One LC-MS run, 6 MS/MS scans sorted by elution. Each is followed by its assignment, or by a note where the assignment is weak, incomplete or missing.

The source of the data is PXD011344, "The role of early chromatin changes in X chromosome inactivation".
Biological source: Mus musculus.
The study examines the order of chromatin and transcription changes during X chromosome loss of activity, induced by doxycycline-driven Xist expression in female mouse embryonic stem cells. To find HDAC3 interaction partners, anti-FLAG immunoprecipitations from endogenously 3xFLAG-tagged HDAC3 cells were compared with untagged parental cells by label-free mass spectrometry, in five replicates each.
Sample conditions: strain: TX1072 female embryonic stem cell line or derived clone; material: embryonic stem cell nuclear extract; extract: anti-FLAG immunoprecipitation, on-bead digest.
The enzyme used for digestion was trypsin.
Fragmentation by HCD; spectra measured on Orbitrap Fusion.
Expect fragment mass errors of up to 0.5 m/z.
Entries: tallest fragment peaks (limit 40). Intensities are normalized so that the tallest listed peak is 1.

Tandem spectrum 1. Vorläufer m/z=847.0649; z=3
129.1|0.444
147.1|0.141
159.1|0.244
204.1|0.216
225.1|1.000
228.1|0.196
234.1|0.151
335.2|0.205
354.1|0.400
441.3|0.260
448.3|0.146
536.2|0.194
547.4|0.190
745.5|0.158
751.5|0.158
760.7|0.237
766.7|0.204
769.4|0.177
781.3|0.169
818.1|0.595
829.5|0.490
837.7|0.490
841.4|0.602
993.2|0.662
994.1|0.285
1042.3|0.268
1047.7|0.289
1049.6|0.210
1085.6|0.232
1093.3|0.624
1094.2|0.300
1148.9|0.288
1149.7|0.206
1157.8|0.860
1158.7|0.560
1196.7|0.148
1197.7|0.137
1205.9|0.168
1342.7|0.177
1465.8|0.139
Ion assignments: 129.1 = y1-H2O, 147.1 = y1, 204.1 = y2, 225.1 = b2, 335.2 = y3, 354.1 = b3, 441.3 = b4, 448.3 = y11+++, 536.2 = b5-H2O, 769.4 = b7, 818.1 = y21+++, 993.2 = y17++, 1049.6 = y18++, 1085.6 = y9, 1093.3 = y19++, 1157.8 = y20++, 1196.7 = b21++ or b11, 1342.7 = y11
Best hit: SHESISQLSQVEQSKDYQEMGK as its M+1 isotope (strong)
Molecular formula: C105H168N30O41S
Theoretical neutral mass: 2537.1704 Da
Matched intensity: 53%
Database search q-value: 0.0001
Taxon: Mus musculus
Order not shown by the fragments: S6-Q7, L8-V11, E12-Q13, S14-E19

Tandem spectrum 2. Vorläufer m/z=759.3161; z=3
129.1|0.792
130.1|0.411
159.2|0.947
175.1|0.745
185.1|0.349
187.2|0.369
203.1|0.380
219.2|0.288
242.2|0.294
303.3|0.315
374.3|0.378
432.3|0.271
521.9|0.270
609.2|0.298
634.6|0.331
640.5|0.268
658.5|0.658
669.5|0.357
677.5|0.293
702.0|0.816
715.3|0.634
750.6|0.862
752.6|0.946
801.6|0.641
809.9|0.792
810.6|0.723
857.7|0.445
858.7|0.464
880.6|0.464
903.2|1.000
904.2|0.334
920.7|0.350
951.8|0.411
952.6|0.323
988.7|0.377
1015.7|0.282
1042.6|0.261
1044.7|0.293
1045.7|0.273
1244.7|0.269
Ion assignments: 159.2 = immonium W, 175.1 = y1, 185.1 = b2-H2O, 203.1 = b2, 242.2 = b3-H2O, 303.3 = y2, 374.3 = b4, 432.3 = y3, 521.9 = y9-H3PO4++, 640.5 = y17-H3PO4+++, 702.0 = y13-H3PO4++, 801.6 = y14++, 857.7 = b16-H2O++, 858.7 = y15++, 951.8 = y16++, 988.7 = y18-H3PO4++, 1042.6 = y9-H3PO4 or b19-H2O++
Best hit: DSGNWDTSGSELS[Phospho]EGELEKR (strong)
Molecular formula: C89H139N26O42P
Theoretical neutral mass: 2274.9278 Da
Matched intensity: 40%
Taxon: Mus musculus
Order not shown by the fragments: D1-S2, G3-N4, T7-L17

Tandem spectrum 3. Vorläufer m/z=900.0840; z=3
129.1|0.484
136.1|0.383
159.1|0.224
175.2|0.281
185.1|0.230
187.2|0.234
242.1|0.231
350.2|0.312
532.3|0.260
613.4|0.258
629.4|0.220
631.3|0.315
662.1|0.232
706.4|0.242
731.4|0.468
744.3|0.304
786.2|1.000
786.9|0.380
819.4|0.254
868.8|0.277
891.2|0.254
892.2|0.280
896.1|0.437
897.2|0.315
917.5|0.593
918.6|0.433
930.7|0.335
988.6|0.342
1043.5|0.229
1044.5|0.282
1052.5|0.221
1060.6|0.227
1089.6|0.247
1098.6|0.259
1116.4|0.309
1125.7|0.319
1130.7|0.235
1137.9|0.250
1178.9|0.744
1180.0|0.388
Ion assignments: 129.1 = y1-H2O, 159.1 = y3++, 187.2 = y2-NH3, 532.3 = b5, 631.3 = b6, 731.4 = y7, 744.3 = b7, 891.2 = b17++, 917.5 = y9, 918.6 = y9 iso1, 988.6 = y10, 1089.6 = y11
Best hit: TDEDAVLM[Oxidation]DGLTESDTASVNENGLGK as its M+1 isotope (strong)
Molecular formula: C108H177N29O49S
Theoretical neutral mass: 2696.1971 Da
Matched intensity: 31%
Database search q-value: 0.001
Taxon: Mus musculus
Order not shown by the fragments: T1-A5, M8-D15, S18-V19, N20-G23, L24-K26

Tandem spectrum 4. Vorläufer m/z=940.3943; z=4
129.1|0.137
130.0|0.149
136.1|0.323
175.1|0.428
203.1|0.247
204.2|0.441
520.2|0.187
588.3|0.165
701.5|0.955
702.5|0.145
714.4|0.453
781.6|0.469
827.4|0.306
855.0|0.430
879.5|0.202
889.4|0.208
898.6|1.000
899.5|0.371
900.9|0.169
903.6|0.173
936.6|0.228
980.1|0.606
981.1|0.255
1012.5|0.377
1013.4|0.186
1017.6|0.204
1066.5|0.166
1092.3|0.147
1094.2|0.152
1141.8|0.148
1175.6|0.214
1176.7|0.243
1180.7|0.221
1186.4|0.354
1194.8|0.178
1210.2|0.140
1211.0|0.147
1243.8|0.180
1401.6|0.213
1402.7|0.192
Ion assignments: 129.1 = y1-H2O, 130.0 = y1-NH3, 136.1 = immonium Y, 175.1 = a2, 203.1 = b2, 204.2 = y2, 520.2 = y5, 588.3 = y11++, 701.5 = y13++, 714.4 = y7, 781.6 = y15++, 827.4 = y8, 855.0 = y16++, 889.4 = y17-H2O++, 898.6 = y17++, 900.9 = b17++, 980.1 = y18++, 1012.5 = y10, 1013.4 = y10 iso1, 1066.5 = y29-H2O+++ or y29-NH3+++, 1175.6 = y11, 1186.4 = y22++ or y33+++, 1210.2 = y34+++, 1401.6 = y13
Best hit: MACGAE[Dehydrated]FSMLM[Oxidation]DCKGNLYSFGCPEYGQLGHNSDGK (weak); or MACGAE[Dehydrated]FSM[Oxidation]LMDCKGNLYSFGCPEYGQLGHNSDGK (weak)
The fragments leave the site open.

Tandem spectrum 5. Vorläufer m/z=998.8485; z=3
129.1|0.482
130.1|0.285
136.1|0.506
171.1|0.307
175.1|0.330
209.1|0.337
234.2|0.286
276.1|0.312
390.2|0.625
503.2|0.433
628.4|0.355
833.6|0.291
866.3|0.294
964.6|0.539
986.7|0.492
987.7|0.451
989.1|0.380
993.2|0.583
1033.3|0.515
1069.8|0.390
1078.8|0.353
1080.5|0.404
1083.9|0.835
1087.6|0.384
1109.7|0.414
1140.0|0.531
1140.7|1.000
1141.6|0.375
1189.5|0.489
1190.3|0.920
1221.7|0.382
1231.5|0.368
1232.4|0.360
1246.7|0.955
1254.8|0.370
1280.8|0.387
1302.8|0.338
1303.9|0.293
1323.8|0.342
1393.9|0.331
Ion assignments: 129.1 = y1-H2O, 136.1 = immonium Y, 234.2 = a2, 276.1 = y2, 390.2 = b3, 503.2 = b4, 833.6 = y14-H2O++, 964.6 = y16++, 1033.3 = y17++, 1080.5 = y9, 1083.9 = y18++, 1140.0 = y19++, 1189.5 = y20++, 1302.8 = y22++
Best hit: NFQLLVITHDEDFVELLGRSEYVEK as its M+1 isotope (strong)
Molecular formula: C136H209N33O43
Theoretical neutral mass: 2992.5182 Da
Matched intensity: 37%
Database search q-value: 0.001
Taxon: Mus musculus
Order not shown by the fragments: N1-Q3, D10-L16, L17-V23, E24-K25

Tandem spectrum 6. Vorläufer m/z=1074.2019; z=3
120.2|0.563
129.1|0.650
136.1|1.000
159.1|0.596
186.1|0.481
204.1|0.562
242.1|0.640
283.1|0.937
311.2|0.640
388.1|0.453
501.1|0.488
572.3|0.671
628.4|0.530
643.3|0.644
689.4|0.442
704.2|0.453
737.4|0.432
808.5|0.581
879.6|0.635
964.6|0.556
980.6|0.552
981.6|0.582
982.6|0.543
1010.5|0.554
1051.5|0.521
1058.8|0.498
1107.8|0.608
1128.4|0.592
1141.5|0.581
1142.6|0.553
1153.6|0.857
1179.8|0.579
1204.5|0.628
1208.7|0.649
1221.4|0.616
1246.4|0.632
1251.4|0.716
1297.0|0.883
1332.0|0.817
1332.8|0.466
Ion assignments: 120.2 = immonium F, 129.1 = y1-H2O, 136.1 = immonium Y, 159.1 = immonium W, 283.1 = a2, 311.2 = b2, 628.4 = b5, 1010.5 = y8, 1107.8 = y9, 1246.4 = y22++, 1297.0 = y23++
Best hit: YFTSETDDIANLEASVLENPSHVQLWLK as its M+1 isotope (strong)
Molecular formula: C145H219N35O48
Theoretical neutral mass: 3218.5772 Da
Matched intensity: 31%
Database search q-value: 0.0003
Taxon: Mus musculus
Order not shown by the fragments: Y1-F2, T3-E5, D7-N19, S21-K28